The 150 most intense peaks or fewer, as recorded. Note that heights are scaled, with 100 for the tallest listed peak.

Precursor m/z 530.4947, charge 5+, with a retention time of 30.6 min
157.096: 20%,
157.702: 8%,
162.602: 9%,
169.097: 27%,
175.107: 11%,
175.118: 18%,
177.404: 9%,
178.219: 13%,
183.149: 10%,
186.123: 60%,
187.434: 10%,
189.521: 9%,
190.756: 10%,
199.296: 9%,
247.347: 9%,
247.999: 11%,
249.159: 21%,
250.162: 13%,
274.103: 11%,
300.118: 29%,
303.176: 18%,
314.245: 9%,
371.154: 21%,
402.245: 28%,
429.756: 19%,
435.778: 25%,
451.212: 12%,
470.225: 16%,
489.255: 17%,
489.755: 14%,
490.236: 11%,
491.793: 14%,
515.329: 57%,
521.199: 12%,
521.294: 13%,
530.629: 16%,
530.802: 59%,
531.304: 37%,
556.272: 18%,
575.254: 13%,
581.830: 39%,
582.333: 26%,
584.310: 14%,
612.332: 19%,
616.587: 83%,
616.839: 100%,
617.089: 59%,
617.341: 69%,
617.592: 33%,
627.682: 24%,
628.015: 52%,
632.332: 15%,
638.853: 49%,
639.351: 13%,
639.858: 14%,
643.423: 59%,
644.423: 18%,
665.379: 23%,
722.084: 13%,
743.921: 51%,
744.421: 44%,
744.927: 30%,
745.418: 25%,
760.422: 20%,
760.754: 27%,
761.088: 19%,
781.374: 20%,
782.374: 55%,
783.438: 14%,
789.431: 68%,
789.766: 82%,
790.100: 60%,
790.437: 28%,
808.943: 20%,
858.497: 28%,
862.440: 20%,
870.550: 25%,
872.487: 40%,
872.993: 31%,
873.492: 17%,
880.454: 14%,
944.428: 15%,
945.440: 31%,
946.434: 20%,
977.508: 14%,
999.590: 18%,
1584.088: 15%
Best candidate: GKPSDAVLHKEPLNYENIKLVQR
Probability correct: 99%
Calculated mass: 2647.4446 Da
Protein: succinate dehydrogenase (Fjoh_0676, A5FM52)
Location: 641-663
Organism: Flavobacterium johnsoniae
Measured neutral mass: 2647.437 Da
Order not shown by the fragments: G1-K2, K10-E11, P12-L13, N17-I18
Peaks accounted for:
169.097: b2-NH3
175.118: y1
186.123: b2
274.103: int(SDA)
300.118: int(PSD)
303.176: y2
371.154: int(PSDA)
402.245: y3
435.778: y7(2+)
470.225: int(PSDAV)
515.329: y4
521.199: int(NYEN)
556.272: b6
581.830: y9(2+)
582.333: y9(2+) 13C
627.682: y15(3+)
628.015: y15(3+) 13C
638.853: y10(2+)
639.351: y10(2+) 13C
639.858: y10(2+) 13C2
643.423: y5
644.423: y5 13C
665.379: y16(3+)
722.084: y18(3+)
743.921: y12(2+)
744.421: y12(2+) 13C
744.927: y12(2+) 13C2
760.422: y19(3+)
760.754: y19(3+) 13C
761.088: y19(3+) 13C2
789.431: y20(3+)
789.766: y20(3+) 13C
790.100: y20(3+) 13C2
790.437: y20(3+) 13C3
870.550: y7
872.487: y14(2+)
872.993: y14(2+) 13C
873.492: y14(2+) 13C2
999.590: y8

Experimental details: Organism(s): Flavobacterium johnsoniae UW101. Experimental condition: strain: UW101; extract: SDS-PAGE gel bands, trypsin digest. Peptides were generated by digestion with trypsin. For these measurements the instrument was Orbitrap Fusion Lumos.